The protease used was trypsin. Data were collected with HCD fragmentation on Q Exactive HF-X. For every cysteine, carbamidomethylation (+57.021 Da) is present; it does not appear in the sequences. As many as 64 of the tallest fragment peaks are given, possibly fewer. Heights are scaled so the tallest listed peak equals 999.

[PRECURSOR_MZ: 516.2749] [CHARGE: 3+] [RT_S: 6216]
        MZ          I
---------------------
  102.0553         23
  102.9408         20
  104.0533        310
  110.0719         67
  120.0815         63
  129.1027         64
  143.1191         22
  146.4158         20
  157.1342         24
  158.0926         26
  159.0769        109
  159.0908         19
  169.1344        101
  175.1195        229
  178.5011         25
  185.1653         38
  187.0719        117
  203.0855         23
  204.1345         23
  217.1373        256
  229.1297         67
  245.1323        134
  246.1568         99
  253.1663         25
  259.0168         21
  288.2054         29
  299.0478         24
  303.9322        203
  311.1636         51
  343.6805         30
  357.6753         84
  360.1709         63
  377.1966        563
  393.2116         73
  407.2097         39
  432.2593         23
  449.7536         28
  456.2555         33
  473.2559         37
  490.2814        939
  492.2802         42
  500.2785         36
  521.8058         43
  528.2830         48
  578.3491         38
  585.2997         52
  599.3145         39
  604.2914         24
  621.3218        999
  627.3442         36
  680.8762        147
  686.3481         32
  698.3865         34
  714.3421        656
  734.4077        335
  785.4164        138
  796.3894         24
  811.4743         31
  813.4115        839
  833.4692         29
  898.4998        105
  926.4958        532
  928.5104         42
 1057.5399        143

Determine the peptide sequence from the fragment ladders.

With a charge of 3+, the precursor at m/z 516.2749 amounts to 1545.803 Da as a neutral molecule.

From the C-terminus, the y series, with water plus one proton (19.018) as its origin:
y1 175.1195: +156.1017 = R
y2 246.1568: +71.0373 = A
y3 377.1966: +131.0398 = M
y4 490.2814: +113.0848 = L/I
y5 621.3218: +131.0404 = M
y6 734.4077: +113.0859 = L/I
y7 833.4692: +99.0615 = V
Between the last y ion and the whole peptide (MH+): 713.34 = a gap, not read here

Stepping through the b ions from the N-terminus, beginning from a proton (1.007):
b(n) 187.0719: +186.0646 = a gap that fits W, or A + D, or E + G (order open)
b(n) 456.2555: +269.1836 = a gap that fits L/I + R (order open)
b(n) 585.2997: +129.0442 = E
b(n) 714.3421: +129.0424 = E
b(n) 813.4115: +99.0694 = V
b(n) 926.4958: +113.0843 = L/I
b(n) 1057.5399: +131.0441 = M

Putting the steps together: (186.0646 Da)(269.1836 Da)EEVLMLMAR. This is not a full sequence. Each L may be isoleucine.

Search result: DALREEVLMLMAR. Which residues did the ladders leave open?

DA accounts for the 186.0646 gap (calc. 186.064).
LR accounts for the 269.1836 gap (calc. 269.185).
Its calculated mass is 1545.801 Da, and the precursor gives 1545.803.

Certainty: 0.99
Fragment assignments: {"175.1195": "y(1)+ +R", "246.1568": "y(2)+ +A", "377.1966": "y(3)+ +M", "490.2814": "y(4)+ +L", "621.3218": "y(5)+ +M", "311.1636": "y(5)++", "734.4077": "y(6)+ +L", "833.4692": "y(7)+ +V", "680.8762": "y(11)++", "187.0719": "b(2)+ +DA", "456.2555": "b(4)+ +LR", "585.2997": "b(5)+ +E", "714.3421": "b(6)+ +E", "357.6753": "b(6)++", "813.4115": "b(7)+ +V", "407.2097": "b(7)++", "926.4958": "b(8)+ +L", "1057.5399": "b(9)+ +M", "158.0926": "y(1)-NH3+", "229.1297": "y(2)-NH3+", "360.1709": "y(3)-NH3+", "473.2559": "y(4)-NH3+", "604.2914": "y(5)-NH3+", "796.3894": "b(7)-NH3+", "159.0769": "a(2)+", "686.3481": "a(6)+", "785.4164": "a(7)+", "898.4998": "a(8)+", "203.0855": "internal MA", "217.1373": "internal LM-CO", "245.1323": "internal LM", "102.0553": "imm E", "104.0533": "imm M"}